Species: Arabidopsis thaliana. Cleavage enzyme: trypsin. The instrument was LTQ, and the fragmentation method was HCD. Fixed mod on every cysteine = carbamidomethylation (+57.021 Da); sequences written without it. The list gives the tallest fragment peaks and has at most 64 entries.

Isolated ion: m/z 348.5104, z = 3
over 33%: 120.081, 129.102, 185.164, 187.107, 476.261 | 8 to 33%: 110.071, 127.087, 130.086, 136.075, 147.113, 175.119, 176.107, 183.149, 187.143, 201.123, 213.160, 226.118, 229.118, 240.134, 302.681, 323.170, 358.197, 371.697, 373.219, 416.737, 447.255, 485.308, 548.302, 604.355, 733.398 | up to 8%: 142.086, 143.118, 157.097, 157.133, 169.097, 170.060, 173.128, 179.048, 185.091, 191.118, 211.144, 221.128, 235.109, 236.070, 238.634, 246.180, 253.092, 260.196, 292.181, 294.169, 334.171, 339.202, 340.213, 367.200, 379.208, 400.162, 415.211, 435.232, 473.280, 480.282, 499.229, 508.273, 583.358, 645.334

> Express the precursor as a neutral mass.
1042.509 Da; that is (m/z − 1.00728) times 3.

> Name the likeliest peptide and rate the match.
DVSPHDFVK
ID confidence: 99%

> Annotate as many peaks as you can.
y1: 147.113
y2: 246.180
y4: 508.273
y5: 645.334
y5^2: 323.170
y6^2: 371.697
y7^2: 415.211
y1-H2O: 129.102
y1-NH3: 130.086
a2: 187.107
int(HDF): 400.162
int(HDFV): 499.229
imm. H: 110.071
imm. F: 120.081
Probable co-eluting peptide: VIVEKPFGR (3+, m/z 348.88): y1 175.119, b2 213.160, y3 379.208, y4 476.261, y5 604.355, y6 733.398